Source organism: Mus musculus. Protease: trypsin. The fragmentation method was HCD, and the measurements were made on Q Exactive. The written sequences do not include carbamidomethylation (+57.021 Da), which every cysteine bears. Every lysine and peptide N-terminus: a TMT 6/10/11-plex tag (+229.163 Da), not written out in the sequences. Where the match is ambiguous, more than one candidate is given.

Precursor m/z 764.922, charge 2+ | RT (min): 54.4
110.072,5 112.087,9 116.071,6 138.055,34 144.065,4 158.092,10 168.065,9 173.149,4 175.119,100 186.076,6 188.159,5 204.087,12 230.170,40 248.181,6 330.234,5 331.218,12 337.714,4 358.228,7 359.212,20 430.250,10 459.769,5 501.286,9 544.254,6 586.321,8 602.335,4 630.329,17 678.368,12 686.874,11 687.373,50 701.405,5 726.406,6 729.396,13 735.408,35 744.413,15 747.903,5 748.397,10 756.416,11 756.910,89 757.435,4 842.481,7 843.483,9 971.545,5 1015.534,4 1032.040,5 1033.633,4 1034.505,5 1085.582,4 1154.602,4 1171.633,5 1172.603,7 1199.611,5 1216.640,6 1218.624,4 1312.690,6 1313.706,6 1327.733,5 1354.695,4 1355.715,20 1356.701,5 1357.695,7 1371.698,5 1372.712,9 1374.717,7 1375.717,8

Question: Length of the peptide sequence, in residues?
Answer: 11 residues in total.

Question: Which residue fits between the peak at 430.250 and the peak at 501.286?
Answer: The two peaks differ by 71.036; this matches alanine (A), residue mass 71.037.

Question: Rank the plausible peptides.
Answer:
#1 EAAEVLQNNRR [high]

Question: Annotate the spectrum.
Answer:
* 112.09 = immonium R-NH3
* 158.09 = y1-NH3+
* 175.12 = y1+
* 230.17 = tag ion
* 331.22 = y2+
* 359.21 = b1+
* 430.25 = b2+
* 501.29 = b3+
* 602.34 = a4+
* 630.33 = b4+
* 701.41 = a5+
* 729.40 = b5+
* 756.42 = prec-NH3++
* 842.48 = b6+

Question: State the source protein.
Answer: NEDD8-conjugating enzyme Ubc12 (Ube2m, P61082), residues 148 to 158.

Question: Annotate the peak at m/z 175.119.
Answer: At m/z 175.119 the ion is y1+, which denotes the last residue (R), charge 1+.

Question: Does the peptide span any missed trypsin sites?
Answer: After R10; 1 in total.